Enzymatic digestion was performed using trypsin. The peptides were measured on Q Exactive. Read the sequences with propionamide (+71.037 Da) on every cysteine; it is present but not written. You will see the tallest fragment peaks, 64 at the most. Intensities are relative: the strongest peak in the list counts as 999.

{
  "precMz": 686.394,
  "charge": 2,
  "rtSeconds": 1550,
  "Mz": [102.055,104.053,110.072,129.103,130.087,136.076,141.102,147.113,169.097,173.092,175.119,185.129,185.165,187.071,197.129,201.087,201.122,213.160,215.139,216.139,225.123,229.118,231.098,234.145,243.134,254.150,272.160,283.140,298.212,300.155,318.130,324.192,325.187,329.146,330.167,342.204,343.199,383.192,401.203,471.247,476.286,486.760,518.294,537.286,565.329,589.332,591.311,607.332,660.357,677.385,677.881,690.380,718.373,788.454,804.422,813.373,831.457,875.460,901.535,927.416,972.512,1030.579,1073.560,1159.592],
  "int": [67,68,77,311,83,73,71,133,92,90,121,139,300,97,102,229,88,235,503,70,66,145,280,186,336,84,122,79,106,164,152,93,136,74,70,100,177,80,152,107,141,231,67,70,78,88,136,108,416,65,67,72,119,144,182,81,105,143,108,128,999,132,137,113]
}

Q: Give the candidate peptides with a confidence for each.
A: {"ELVELKPETVSK": "99%"}

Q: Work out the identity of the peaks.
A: 102.055 a1 | 129.103 y1-H2O | 130.087 y1-NH3 | 147.113 y1 | 215.139 a2 | 225.123 b2-H2O | 234.145 y2 | 243.134 b2 | 324.192 b3-H2O | 330.167 internal-ETV | 342.204 b3 | 471.247 b4 | 565.329 y10 2+ | 660.357 y6 | 677.385 p-H2O 2+ | 677.881 p-NH3 2+ | 788.454 y7 | 901.535 y8 | 1030.579 y9

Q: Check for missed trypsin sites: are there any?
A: No site was missed.

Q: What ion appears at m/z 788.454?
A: It is y7 at m/z 788.454: the last 7 residues (KPETVSK), charge 1+.

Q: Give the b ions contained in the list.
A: b2, b3 and b4.

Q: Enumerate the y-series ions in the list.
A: y1, y2, y6, y7, y8, y9 and y10.